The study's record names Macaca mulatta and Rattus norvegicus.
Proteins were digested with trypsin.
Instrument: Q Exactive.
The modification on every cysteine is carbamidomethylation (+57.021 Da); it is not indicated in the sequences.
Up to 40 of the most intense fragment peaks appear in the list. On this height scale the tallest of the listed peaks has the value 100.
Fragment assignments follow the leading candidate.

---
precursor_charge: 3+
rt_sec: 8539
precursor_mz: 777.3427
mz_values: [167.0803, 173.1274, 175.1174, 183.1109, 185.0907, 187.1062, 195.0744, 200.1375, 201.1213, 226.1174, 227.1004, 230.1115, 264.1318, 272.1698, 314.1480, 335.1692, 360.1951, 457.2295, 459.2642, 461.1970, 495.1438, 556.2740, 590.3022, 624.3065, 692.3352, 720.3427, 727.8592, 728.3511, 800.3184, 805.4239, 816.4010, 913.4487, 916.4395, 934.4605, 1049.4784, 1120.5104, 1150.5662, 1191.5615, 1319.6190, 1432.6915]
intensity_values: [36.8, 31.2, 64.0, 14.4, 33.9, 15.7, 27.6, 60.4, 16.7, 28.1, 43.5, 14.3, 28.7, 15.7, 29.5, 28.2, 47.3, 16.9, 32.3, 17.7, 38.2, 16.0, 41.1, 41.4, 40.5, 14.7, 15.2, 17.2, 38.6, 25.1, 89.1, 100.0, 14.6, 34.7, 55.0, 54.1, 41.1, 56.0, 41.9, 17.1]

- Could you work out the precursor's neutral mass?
  The expression (m/z − 1.00728) × 3 evaluates to 2329.006 Da.

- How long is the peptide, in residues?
  It contains 19 residues.

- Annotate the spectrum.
  - y1 +R, 175.12
- y5, 692.34
- y6 +L, 805.42
- y7 +E, 934.46
- y8 +D, 1049.48
- y9 +A, 1120.51
- y10 +A, 1191.56
- y11 +Q, 1319.62
- y12 +I, 1432.69
- y7-H2O, 916.44
- b7-H3PO4, 800.32
- a2, 200.14

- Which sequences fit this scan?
  NLS(+79.97)NEEMIQAADELEEMKR (99%)

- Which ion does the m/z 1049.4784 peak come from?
  What appears at m/z 1049.4784 is y8, namely the last 8 residues (DELEEMKR), charge 1+.

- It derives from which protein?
  Transcription elongation factor A protein-like 1 (TCEAL1, A2D671, Macaca mulatta), residues 121 to 139.

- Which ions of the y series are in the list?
  y1, y5, y6, y7, y8, y9, y10, y11 and y12.